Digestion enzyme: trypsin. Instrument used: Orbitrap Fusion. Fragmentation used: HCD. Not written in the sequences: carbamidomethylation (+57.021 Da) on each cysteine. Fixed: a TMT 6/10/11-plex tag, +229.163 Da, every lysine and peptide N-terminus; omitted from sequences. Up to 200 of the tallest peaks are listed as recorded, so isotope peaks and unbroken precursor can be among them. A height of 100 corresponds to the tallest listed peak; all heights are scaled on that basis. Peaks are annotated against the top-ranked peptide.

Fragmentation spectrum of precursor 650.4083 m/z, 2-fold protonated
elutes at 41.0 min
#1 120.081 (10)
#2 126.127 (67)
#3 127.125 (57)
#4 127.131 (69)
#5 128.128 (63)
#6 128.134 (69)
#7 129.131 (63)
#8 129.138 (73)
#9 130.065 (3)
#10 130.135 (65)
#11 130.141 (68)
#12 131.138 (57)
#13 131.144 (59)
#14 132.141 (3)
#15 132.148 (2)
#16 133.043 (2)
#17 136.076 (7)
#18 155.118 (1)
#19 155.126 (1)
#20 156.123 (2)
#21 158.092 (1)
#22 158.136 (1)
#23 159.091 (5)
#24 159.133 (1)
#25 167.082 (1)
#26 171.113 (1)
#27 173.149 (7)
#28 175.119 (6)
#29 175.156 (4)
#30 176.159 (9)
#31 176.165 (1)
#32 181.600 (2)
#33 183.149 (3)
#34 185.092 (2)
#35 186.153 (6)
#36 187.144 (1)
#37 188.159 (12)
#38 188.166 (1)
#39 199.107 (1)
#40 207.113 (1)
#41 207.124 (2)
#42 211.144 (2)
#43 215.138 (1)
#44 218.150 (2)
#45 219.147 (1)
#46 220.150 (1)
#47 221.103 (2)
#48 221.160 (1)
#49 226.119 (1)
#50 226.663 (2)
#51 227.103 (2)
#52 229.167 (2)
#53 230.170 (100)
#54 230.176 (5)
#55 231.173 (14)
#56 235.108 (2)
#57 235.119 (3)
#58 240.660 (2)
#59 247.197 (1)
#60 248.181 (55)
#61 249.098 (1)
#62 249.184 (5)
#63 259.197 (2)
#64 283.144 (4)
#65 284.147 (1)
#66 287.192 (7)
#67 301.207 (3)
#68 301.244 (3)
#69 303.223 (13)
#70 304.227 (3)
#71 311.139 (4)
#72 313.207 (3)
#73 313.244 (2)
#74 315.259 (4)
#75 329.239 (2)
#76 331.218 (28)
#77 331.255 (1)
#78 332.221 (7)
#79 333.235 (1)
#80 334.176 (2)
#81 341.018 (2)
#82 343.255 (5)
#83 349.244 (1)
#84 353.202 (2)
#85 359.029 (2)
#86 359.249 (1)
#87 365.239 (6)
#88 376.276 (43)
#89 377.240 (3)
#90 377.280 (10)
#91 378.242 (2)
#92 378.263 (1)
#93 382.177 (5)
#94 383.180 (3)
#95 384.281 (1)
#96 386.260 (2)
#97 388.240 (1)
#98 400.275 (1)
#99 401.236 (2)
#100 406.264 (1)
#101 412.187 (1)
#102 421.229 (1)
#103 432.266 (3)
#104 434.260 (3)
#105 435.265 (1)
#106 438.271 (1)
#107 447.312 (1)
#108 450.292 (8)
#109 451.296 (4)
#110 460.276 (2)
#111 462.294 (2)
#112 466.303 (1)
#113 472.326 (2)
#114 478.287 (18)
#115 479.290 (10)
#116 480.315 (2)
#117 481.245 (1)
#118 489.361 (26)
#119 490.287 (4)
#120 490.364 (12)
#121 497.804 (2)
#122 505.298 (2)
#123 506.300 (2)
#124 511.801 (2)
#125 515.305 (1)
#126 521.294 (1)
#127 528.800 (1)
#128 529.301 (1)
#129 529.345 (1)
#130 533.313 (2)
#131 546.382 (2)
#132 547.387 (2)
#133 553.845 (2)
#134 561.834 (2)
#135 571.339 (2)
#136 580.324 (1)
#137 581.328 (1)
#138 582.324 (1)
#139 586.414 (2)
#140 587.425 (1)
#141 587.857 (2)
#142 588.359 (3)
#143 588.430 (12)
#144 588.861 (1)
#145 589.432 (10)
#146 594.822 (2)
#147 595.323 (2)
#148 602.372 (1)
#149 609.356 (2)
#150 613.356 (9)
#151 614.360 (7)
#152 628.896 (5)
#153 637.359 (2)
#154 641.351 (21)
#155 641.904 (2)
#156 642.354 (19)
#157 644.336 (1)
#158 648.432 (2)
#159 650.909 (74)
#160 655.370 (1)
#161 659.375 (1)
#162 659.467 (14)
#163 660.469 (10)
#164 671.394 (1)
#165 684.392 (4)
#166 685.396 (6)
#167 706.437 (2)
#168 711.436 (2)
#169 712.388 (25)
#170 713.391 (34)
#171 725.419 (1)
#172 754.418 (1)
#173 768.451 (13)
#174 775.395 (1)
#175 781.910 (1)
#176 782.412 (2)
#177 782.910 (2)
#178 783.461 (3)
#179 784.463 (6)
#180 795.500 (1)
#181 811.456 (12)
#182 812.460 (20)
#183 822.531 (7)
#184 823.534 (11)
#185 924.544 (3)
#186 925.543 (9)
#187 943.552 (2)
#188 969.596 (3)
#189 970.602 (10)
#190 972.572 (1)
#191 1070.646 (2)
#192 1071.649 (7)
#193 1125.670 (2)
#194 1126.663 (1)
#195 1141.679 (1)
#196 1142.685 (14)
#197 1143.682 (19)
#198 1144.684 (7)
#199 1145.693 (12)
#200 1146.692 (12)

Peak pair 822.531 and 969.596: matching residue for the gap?
A gap of 147.065 fits phenylalanine (F), residue mass 147.068.

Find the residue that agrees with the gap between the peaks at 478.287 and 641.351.
Measured gap 163.064 versus residue mass 163.063: a match to tyrosine (Y).

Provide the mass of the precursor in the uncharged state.
Evaluating 2 × (m/z − 1.00728) gives 1298.802 Da.

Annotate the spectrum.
[(376.276, "y1 +K"), (489.361, "y2 +L"), (588.430, "y3 +V"), (659.467, "y4 +A"), (822.531, "y5 +Y"), (969.596, "y6 +F"), (331.218, "b1 +T"), (478.287, "b2 +F"), (641.351, "b3 +Y"), (712.388, "b4 +A"), (811.456, "b5 +V"), (924.544, "b6 +L"), (359.249, "y1-NH3"), (460.276, "b2-H2O"), (303.223, "a1"), (450.292, "a2"), (613.356, "a3"), (684.392, "a4"), (783.461, "a5"), (334.176, "int YAV"), (382.177, "int FYA"), (481.245, "int FYAV"), (120.081, "F immonium"), (136.076, "Y immonium"), (230.170, "whole tag"), (126.127, "tag reporter"), (127.125, "tag reporter"), (127.131, "tag reporter"), (128.128, "tag reporter"), (128.134, "tag reporter"), (129.131, "tag reporter"), (129.138, "tag reporter"), (130.135, "tag reporter"), (130.141, "tag reporter"), (131.138, "tag reporter"), (131.144, "tag reporter"), (132.141, "tag reporter isotope"), (132.148, "tag reporter isotope"), (231.173, "whole tag isotope"), (304.227, "a1 isotope"), (332.221, "b1 isotope"), (377.280, "y1 isotope"), (451.296, "a2 isotope"), (479.290, "b2 isotope"), (490.364, "y2 isotope"), (589.432, "y3 isotope"), (614.360, "a3 isotope"), (660.469, "y4 isotope")]

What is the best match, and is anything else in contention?
#1 TFYAVLK (0.98)

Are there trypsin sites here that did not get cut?
No, none.

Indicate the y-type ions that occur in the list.
y1, y2, y3, y4, y5 and y6.

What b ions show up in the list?
b1, b2, b3, b4, b5 and b6.

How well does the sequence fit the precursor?
The m/z should be 650.4075 in theory, so the error is +1.3 ppm.